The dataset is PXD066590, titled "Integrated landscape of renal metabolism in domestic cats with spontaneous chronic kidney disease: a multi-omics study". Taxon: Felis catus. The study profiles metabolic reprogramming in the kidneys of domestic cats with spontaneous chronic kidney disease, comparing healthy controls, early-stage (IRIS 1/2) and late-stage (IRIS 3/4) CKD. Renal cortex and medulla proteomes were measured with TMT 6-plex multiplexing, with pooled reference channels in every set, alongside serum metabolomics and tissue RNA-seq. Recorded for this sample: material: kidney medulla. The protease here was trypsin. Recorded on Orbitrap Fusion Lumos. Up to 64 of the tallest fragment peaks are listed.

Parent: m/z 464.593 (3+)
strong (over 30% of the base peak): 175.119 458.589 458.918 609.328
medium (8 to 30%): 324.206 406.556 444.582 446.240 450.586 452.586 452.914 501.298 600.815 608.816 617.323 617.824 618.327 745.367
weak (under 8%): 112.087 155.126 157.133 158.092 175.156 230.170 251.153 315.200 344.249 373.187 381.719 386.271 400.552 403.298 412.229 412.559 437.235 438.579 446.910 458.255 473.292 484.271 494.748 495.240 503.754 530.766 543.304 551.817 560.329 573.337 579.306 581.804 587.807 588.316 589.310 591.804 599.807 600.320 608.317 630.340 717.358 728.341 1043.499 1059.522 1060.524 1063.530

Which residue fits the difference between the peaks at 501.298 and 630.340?
Taking the difference yields 129.042, in agreement with glutamate (E), residue mass 129.043.

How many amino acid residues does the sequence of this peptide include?
The peptide has 7 residues.

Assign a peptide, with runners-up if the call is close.
[TMT6plex]-RDEDK[TMT6plex]DR (near certain, 99%)

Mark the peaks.
112.087 R-NH3 immonium | 158.092 y1-NH3 | 175.119 y1 | 230.170 whole tag | 251.153 b2++ | 315.200 y3-H2O++ | 324.206 y3++ | 373.187 b4++ | 381.719 y4++ | 386.271 b1 | 437.235 y5-H2O++ | 446.240 y5++ | 458.589 prec-H2O+++ | 458.918 prec-NH3+++ | 473.292 int. DK[TMT6plex] | 484.271 b2-NH3 | 494.748 y6-H2O++ | 495.240 y6-NH3++ | 501.298 b2 | 503.754 y6++ | 543.304 b5-NH3++ | 551.817 b5++ | 588.316 int. DK[TMT6plex]D | 600.320 b6-H2O++ | 600.815 b6-NH3++ | 609.328 b6++ | 630.340 b3 | 717.358 int. DEDK[TMT6plex] | 728.341 b4-NH3 | 745.367 b4

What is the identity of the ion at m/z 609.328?
For m/z 609.328, the assignment is b6++: the first 6 residues (RDEDKD), charge 2+.

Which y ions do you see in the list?
y1, y3, y4, y5 and y6.